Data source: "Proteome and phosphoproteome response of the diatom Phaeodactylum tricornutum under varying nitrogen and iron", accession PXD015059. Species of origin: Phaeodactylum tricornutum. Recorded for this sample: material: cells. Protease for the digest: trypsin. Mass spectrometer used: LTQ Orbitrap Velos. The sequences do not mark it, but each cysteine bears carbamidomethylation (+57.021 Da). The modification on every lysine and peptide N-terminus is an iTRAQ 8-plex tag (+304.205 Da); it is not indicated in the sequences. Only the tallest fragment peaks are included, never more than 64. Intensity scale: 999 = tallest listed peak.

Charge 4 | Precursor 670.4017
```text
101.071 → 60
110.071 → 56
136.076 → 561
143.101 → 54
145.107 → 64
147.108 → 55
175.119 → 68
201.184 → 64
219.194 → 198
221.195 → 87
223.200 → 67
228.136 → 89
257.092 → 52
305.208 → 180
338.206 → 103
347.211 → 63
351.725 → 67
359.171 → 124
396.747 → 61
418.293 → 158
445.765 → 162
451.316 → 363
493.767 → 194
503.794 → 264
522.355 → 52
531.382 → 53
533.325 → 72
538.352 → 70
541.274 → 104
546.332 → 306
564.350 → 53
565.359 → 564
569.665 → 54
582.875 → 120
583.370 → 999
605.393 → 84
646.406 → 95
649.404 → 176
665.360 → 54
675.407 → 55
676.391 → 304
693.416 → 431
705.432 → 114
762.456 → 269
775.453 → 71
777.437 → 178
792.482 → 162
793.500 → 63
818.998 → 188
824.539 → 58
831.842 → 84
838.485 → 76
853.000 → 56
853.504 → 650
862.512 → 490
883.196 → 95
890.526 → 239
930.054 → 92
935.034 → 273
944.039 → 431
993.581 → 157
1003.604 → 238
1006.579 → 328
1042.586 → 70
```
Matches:
  ILDSKPFNLSYVQNK: 99%
PTMs: only the fixed ones | Molecular formula: C102[13C]21H200N29[15N]3O33 | Bonds covered: 12 of 14 | Source protein: Uncharacterized protein (PHATRDRAFT_48573, B7G7Q5) | Residues: 399-413
Annotation:
101.071,imm. Q
136.076,imm. Y
347.211,y3²⁺
359.171,internal-PFN
396.747,y4²⁺
418.293,b1
451.316,y1
531.382,b2
565.359,y2
583.370,b5²⁺
646.406,b3
675.407,y3-H2O
676.391,y3-NH3
693.416,y3
705.432,b7²⁺
762.456,b8²⁺
775.453,y4-NH3
792.482,y4
818.998,b9²⁺
853.504,b10-H2O²⁺
862.512,b10²⁺
935.034,b11-H2O²⁺
944.039,b11²⁺
993.581,b12²⁺
1042.586,y6